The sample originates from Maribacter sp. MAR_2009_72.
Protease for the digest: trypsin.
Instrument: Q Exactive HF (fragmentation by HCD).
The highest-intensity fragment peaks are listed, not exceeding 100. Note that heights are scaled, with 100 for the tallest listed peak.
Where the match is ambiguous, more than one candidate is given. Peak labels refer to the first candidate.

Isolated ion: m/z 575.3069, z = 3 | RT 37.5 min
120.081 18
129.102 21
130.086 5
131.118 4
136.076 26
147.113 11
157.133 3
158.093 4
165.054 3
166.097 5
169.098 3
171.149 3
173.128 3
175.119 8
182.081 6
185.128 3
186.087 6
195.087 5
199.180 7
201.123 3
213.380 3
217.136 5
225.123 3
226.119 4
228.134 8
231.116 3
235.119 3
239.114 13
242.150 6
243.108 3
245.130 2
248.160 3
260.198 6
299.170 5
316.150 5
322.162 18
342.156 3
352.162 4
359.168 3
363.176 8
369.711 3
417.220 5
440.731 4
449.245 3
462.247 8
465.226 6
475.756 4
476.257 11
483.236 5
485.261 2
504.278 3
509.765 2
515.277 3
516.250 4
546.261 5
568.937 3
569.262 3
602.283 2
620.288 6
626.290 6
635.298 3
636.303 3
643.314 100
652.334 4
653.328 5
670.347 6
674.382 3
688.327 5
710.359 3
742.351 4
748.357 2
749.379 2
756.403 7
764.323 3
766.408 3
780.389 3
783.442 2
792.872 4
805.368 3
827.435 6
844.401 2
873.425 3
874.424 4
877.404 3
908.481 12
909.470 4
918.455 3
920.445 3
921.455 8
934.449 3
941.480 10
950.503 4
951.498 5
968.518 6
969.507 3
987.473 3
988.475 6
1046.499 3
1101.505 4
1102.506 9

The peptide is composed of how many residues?
A total of 15 residues.

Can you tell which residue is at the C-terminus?
R, that is, arginine.

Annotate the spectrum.
643.31 is y5; 120.08 is b2-H2O++; 322.16 is y5++; 941.48 is y8; 175.12 is y1; 228.13 is LN internal; 756.40 is y6; 186.09 is NA internal; 626.29 is y5-NH3; 968.52 is b9; 670.35 is b6; 827.44 is y7; 299.17 is NAL internal; 951.50 is b9-NH3; 417.22 is y3; 546.26 is y4; 653.33 is b6-NH3; 652.33 is b6-H2O; 158.09 is y1-NH3; 950.50 is b9-H2O; 475.76 is b9-H2O++; 440.73 is b8-NH3++; 449.25 is b8++; 766.41 is b7-NH3; 185.13 is AL internal; 243.11 is NQ internal; 157.13 is AL-CO internal; 783.44 is b7

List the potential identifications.
QKLDNALNALPENQR
Confidence in the match: probable